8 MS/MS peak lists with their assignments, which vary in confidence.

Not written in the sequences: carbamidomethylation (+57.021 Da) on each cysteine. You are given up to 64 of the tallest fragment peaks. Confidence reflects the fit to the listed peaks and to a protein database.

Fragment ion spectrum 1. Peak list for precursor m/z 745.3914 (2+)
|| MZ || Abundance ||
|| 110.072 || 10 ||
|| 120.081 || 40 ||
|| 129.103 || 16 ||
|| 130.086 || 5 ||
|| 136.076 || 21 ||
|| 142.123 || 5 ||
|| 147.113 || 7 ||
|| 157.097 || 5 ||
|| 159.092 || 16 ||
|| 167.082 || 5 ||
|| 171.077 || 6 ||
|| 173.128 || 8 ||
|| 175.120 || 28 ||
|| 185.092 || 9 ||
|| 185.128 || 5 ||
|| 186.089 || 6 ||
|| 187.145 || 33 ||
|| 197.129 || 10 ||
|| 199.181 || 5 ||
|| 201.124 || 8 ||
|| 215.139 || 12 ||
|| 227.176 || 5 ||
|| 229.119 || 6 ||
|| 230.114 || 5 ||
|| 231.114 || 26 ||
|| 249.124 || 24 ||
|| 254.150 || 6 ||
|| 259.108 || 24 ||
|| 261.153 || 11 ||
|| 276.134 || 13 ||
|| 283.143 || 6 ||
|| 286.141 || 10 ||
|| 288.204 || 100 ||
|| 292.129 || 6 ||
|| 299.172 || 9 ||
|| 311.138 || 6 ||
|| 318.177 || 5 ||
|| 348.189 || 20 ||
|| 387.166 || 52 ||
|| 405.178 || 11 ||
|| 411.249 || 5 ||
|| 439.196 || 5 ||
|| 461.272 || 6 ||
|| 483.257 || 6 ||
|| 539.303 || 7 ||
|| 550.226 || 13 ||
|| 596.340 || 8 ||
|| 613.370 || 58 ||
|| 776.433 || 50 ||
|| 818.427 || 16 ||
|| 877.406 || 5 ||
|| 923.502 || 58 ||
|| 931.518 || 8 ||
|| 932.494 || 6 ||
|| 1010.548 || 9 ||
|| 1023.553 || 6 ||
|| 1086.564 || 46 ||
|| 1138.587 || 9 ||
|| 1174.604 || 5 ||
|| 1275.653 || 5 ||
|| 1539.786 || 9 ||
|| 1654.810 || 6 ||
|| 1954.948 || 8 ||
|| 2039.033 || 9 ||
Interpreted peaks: 147.113 [y1], 261.153 [y2], 348.189 [y3], 461.272 [y4], 818.427 [y7], 931.518 [y8], 1174.604 [y10], 1275.653 [y11], 215.139 [b2], 129.103 [y1-H2O], 130.086 [y1-NH3], 197.129 [b2-H2O], 187.145 [a2], 159.092 [W immonium]
Proposed peptides:
  ITTGWLDELISNK, 95%
Precursor error: -9.5 ppm
Matched intensity: 17%
Organism: Sordaria macrospora
Observed mass: 1488.768 Da
Termini: one end was not made by the enzyme

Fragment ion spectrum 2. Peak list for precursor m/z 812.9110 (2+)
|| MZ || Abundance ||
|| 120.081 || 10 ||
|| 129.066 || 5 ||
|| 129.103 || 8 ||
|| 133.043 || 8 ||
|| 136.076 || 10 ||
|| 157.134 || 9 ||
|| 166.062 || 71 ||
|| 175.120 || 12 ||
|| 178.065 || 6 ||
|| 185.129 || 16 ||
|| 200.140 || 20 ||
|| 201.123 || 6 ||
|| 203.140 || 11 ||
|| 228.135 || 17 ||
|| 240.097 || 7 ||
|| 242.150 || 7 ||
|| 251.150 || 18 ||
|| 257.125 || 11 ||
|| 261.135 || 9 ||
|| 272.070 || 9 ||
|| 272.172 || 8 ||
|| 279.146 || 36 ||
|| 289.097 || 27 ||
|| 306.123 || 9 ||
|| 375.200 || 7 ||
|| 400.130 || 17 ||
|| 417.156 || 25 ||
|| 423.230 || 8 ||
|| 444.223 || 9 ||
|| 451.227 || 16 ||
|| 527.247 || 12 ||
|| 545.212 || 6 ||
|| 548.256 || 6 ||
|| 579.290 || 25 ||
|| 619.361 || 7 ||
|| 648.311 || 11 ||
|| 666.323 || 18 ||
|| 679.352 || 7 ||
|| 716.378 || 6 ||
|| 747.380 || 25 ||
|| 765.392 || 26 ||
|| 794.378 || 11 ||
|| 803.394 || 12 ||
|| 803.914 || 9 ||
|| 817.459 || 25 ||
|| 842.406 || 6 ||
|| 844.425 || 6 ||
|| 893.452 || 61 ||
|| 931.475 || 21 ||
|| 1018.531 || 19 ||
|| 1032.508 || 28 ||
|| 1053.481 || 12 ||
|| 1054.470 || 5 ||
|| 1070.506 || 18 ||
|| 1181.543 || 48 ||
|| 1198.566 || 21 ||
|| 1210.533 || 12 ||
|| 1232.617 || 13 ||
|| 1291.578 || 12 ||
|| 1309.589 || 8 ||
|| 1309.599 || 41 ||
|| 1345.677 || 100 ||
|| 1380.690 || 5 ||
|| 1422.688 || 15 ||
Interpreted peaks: 203.140 [y2], 451.227 [b4], 579.290 [b5], 666.323 [b6], 765.392 [b7], 893.452 [b8], 1053.481 [b9], 527.247 [b9^2+], 1181.543 [b10], 1309.599 [b11], 1422.688 [b12], 185.129 [y2-H2O], 648.311 [b6-H2O], 747.380 [b7-H2O], 1291.578 [b11-H2O], 803.914 [p-H2O^2+], 417.156 [internal QCQ], 545.212 [internal QCQQ], 133.043 [C(cam) immonium]
Proposed peptides:
  VDVHQSVQCQQLAL, 99%
Precursor error: +2.2 ppm
Matched intensity: 36%
Organism: Sordaria macrospora
Observed mass: 1623.807 Da
Termini: one end was not made by the enzyme

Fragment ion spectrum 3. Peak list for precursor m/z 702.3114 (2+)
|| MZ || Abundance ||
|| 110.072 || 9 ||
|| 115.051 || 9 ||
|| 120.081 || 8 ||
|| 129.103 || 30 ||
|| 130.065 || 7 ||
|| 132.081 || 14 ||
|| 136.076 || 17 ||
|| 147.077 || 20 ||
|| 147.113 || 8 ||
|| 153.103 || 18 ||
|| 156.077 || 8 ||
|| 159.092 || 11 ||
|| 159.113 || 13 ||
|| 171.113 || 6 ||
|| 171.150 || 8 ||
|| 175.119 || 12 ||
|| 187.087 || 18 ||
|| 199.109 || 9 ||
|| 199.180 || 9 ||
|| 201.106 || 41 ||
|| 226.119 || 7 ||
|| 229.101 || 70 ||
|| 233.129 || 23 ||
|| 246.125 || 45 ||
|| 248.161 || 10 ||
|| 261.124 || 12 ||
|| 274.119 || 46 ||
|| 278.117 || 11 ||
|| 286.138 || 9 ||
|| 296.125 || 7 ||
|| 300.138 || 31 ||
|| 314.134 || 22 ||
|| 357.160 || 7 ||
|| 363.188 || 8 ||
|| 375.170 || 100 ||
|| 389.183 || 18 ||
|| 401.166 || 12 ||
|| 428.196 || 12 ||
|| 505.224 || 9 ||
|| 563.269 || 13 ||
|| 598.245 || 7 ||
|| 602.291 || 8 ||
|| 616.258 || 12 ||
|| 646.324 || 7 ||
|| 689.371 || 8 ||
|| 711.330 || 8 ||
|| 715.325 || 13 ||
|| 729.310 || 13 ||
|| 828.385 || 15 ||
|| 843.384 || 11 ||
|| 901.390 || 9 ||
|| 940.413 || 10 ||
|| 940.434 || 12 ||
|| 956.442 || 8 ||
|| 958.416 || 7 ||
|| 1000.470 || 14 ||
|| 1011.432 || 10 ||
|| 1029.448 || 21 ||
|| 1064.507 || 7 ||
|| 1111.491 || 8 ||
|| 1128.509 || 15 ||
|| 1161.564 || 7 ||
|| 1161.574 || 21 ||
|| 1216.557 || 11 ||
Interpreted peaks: 147.077 [y2], 278.117 [y3], 375.170 [y4], 901.390 [b9], 958.416 [b10], 1029.448 [b11], 357.160 [y4-H2O], 1011.432 [b11-H2O]
Proposed peptides:
  ADPTDSSQVGAPMAG, 90%
Precursor error: +3.4 ppm
Matched intensity: 18%
Organism: Sordaria macrospora
Observed mass: 1402.608 Da
Termini: one end was not made by the enzyme

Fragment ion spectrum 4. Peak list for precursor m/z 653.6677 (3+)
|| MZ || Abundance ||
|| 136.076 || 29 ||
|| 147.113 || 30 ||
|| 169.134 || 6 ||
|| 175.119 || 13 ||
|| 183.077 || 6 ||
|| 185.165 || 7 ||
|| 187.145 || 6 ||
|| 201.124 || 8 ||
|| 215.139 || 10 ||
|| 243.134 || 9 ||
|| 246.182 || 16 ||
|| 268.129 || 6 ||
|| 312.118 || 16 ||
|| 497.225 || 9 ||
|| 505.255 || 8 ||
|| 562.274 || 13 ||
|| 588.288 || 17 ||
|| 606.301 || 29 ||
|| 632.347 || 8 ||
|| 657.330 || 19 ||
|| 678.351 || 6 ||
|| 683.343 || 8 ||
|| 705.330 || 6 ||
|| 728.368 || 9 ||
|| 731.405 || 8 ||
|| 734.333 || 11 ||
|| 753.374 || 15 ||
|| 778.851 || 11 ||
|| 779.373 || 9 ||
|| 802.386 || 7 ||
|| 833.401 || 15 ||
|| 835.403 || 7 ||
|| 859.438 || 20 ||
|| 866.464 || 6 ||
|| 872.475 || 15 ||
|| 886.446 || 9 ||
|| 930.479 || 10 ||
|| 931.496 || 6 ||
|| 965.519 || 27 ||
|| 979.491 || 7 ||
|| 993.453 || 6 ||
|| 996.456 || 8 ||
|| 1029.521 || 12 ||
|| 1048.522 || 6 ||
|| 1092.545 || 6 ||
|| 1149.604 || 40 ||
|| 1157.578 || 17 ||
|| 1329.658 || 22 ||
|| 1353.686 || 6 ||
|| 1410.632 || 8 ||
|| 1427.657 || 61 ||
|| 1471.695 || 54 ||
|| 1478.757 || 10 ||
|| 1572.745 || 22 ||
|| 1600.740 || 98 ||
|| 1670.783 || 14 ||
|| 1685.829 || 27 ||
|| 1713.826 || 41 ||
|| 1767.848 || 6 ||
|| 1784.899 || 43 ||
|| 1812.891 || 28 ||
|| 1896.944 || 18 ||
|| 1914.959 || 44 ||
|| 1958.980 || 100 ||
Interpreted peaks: 147.113 [y1], 246.182 [y2], 753.374 [y7], 866.464 [y8], 1029.521 [y9], 1157.578 [y11], 505.255 [b4], 606.301 [b5], 859.438 [b8], 930.479 [b9], 1471.695 [b14], 1600.740 [b15], 1713.826 [b16], 1812.891 [b17], 1784.899 [y17-H2O], 588.288 [b5-H2O], 1572.745 [a15], 1685.829 [a16], 215.139 [internal EI-CO], 243.134 [internal EI], 136.076 [Y immonium]
Proposed peptides:
  RGQYTPVGAYLAGDEIVK, carrying a sodium ion in place of a proton (+21.982 Da) at an undetermined site, 90%
Organism: Sordaria macrospora
Observed mass: 1957.981 Da

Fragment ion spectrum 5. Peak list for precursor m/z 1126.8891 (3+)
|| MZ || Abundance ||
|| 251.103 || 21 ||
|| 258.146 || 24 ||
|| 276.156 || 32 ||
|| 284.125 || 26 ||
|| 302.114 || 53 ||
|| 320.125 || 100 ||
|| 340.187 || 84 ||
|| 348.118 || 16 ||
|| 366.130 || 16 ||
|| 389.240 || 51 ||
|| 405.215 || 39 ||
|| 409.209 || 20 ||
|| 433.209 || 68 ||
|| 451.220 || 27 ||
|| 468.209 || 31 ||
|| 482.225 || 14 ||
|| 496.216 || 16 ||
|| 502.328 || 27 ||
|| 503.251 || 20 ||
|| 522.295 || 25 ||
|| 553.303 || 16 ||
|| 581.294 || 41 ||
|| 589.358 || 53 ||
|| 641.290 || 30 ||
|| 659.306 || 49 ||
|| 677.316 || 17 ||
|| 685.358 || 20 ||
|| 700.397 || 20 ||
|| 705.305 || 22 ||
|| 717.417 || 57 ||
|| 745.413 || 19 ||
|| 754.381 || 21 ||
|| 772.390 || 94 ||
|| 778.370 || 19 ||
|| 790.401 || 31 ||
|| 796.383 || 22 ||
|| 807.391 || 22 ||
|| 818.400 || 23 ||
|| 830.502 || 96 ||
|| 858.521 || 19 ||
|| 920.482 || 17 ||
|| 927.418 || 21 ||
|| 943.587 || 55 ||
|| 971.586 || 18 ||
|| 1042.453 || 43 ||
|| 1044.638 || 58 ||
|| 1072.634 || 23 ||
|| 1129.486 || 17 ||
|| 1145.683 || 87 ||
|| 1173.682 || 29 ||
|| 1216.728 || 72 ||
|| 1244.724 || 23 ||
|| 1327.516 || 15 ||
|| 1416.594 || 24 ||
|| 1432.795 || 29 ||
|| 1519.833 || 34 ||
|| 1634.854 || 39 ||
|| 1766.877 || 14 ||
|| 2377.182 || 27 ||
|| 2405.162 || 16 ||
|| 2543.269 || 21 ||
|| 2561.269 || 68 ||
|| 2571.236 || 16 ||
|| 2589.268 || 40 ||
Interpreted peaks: 276.156 [y2], 389.240 [y3], 502.328 [y4], 589.358 [y5], 717.417 [y6], 830.502 [y7], 943.587 [y8], 1044.638 [y9], 1145.683 [y10], 1216.728 [y11], 1432.795 [y13], 1519.833 [y14], 1634.854 [y15], 2377.182 [y22], 2589.268 [y24], 251.103 [b2], 451.220 [b4], 677.316 [b6], 790.401 [b7], 258.146 [y2-H2O], 700.397 [y6-NH3], 320.125 [b3-H2O], 433.209 [b4-H2O], 659.306 [b6-H2O], 772.390 [b7-H2O], 284.125 [internal S[Formyl]PA], 340.187 [internal IPE]
Proposed peptides:
  YSSIPEIPS[Formyl]PADLSQMDSSEATTLLQSLLEK, 50%
  YSSIPEIPSPADLS[Formyl]QMDSSEATTLLQSLLEK, 35%
These differ only in where the modification sits.
Organism: Sordaria macrospora
Observed mass: 3377.645 Da

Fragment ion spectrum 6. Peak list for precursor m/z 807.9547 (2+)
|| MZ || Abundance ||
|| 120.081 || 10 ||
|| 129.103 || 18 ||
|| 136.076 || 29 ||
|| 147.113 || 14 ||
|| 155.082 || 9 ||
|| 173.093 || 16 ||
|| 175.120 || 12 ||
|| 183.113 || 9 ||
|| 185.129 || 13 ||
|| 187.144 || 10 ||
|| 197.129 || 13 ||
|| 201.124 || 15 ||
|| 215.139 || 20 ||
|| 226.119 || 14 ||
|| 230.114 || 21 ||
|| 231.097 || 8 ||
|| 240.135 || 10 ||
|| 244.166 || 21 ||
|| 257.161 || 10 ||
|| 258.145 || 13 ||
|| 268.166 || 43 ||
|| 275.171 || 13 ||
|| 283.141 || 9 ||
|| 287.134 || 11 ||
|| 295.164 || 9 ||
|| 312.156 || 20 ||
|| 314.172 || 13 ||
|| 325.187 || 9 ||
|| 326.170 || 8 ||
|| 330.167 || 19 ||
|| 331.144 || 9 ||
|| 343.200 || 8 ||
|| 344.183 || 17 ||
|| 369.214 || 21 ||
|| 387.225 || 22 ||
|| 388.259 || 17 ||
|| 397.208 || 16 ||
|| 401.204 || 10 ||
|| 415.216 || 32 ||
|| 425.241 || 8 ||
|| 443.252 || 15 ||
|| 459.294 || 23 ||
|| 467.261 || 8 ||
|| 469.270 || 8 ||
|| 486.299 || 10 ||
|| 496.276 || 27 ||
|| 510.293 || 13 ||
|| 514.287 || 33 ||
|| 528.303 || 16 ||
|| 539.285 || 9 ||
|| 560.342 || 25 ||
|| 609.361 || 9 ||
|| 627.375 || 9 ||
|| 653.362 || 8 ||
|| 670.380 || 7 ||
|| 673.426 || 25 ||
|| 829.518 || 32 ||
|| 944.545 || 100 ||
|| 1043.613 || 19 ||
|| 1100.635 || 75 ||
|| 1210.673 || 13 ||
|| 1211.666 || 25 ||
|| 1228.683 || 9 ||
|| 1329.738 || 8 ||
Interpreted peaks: 147.113 [y1], 275.171 [y2], 388.259 [y3], 459.294 [y4], 560.342 [y5], 673.426 [y6], 829.518 [y8], 944.545 [y9], 1043.613 [y10], 1100.635 [y11], 1228.683 [y12], 1329.738 [y13], 173.093 [b2], 387.225 [b4], 129.103 [y1-H2O], 257.161 [y2-H2O], 258.145 [y2-NH3], 1210.673 [y12-H2O], 1211.666 [y12-NH3], 155.082 [b2-H2O], 268.166 [b3-H2O], 369.214 [b4-H2O], 653.362 [b7-H2O], 185.129 [internal AL], 187.144 [internal TL-CO], 197.129 [internal TL-H2O], 215.139 [internal TL], 230.114 [internal TQ], 287.134 [internal TQG], 325.187 [internal LTQ-H2O], 343.200 [internal LTQ]
Proposed peptides:
  ATLTQGVN[Deamidated]GVLTALQK, 99%
Precursor error: -2.5 ppm
Matched intensity: 59%
Organism: Sordaria macrospora
Observed mass: 1613.895 Da

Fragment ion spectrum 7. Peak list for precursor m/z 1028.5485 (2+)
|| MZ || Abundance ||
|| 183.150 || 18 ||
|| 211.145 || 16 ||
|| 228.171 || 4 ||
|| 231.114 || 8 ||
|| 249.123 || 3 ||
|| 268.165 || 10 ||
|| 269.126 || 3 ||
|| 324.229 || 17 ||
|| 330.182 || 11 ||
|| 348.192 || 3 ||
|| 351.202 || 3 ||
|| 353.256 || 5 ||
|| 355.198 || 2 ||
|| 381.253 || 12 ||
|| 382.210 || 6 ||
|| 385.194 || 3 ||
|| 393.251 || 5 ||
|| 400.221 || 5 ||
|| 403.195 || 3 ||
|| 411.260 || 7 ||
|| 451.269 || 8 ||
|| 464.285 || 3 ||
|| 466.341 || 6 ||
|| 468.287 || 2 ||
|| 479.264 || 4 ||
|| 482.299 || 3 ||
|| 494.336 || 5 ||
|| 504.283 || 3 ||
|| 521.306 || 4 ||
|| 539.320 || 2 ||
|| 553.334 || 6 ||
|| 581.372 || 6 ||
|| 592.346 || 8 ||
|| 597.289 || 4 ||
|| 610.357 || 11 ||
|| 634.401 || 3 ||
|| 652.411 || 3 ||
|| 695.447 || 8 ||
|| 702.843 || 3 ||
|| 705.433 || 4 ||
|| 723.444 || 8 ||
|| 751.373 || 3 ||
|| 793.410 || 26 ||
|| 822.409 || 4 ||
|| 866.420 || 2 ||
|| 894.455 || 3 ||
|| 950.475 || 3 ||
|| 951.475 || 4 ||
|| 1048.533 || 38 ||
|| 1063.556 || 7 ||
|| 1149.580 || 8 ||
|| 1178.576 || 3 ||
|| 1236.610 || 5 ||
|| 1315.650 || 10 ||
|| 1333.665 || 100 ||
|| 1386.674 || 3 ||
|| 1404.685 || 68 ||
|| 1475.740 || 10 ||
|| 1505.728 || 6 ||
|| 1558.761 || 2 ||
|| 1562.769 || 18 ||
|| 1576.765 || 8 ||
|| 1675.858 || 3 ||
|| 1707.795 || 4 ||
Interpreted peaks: 597.289 [y5], 793.410 [y7], 894.455 [y8], 951.475 [y9], 1048.533 [y10], 1149.580 [y11], 1236.610 [y12], 1333.665 [y13], 1404.685 [y14], 702.843 [y14^2+], 1475.740 [y15], 1562.769 [y16], 268.165 [b3], 381.253 [b4], 494.336 [b5], 581.372 [b6], 652.411 [b7], 723.444 [b8], 1315.650 [y13-H2O], 1386.674 [y14-H2O], 634.401 [b7-H2O], 705.433 [b8-H2O], 353.256 [a4], 466.341 [a5], 695.447 [a8], 183.150 [internal LP-CO], 211.145 [internal LP], 324.229 [internal LPI], 355.198 [internal GTPV], 411.260 [internal PILS], 482.299 [internal PILSA], 553.334 [internal PILSAA]
Proposed peptides:
  GLPILSAAPSTPGTPVESSFK, 99%
Precursor error: -3.1 ppm
Matched intensity: 75%
Organism: Sordaria macrospora
Observed mass: 2055.082 Da
Termini: one end was not made by the enzyme

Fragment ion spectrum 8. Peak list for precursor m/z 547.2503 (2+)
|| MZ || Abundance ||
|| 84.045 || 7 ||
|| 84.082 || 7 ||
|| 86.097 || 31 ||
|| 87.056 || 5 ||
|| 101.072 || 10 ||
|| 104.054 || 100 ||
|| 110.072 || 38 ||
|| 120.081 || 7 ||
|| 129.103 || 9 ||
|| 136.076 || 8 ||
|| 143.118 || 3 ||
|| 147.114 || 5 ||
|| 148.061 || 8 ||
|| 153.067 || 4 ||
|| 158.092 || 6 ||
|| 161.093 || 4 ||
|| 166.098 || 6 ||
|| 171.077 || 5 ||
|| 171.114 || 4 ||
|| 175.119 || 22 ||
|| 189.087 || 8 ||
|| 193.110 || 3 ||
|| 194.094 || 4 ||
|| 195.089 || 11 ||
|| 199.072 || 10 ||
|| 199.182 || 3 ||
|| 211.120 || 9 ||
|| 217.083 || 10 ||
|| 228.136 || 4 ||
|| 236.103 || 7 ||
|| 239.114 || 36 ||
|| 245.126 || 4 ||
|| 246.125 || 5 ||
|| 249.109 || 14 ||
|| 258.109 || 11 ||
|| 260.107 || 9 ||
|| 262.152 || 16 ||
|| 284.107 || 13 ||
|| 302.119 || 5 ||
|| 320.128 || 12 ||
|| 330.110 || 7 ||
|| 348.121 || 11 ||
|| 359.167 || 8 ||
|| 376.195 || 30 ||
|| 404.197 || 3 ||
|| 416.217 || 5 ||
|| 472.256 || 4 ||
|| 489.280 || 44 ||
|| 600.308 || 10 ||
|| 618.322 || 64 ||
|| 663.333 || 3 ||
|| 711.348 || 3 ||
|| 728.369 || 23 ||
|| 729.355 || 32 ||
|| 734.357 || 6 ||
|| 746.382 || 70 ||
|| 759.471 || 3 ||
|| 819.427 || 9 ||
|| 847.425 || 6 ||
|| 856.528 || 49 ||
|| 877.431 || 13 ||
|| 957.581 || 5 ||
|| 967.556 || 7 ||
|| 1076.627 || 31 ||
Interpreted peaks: 175.119 [y1], 262.152 [y2], 376.195 [y3], 489.280 [y4], 618.322 [y5], 746.382 [y6], 877.431 [y7], 217.083 [b2], 348.121 [b3], 158.092 [y1-NH3], 245.126 [y2-NH3], 359.167 [y3-NH3], 472.256 [y4-NH3], 600.308 [y5-H2O], 728.369 [y6-H2O], 729.355 [y6-NH3], 199.072 [b2-H2O], 330.110 [b3-H2O], 189.087 [a2], 320.128 [a3], 228.136 [internal LN], 258.109 [internal QE], 260.107 [internal MQ], 84.045 [E-H2O immonium], 86.097 [L/I immonium], 87.056 [N immonium], 101.072 [Q immonium], 104.054 [M immonium]
Proposed peptides:
  [Formyl]-STMQELNSR, 70%
  S[Formyl]TMQELNSR, 10%
  ST[Formyl]MQELNSR, 5%
These differ only in where the modification sits.
Organism: Homo sapiens
Observed mass: 1092.486 Da

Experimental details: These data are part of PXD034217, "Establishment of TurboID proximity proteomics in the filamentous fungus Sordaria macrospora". The biological material was derived from Sordaria macrospora. Digest: trypsin. The instrument used was Q Exactive HF. Fragment peaks have been charge-reduced to 1+ wherever their charge could be determined.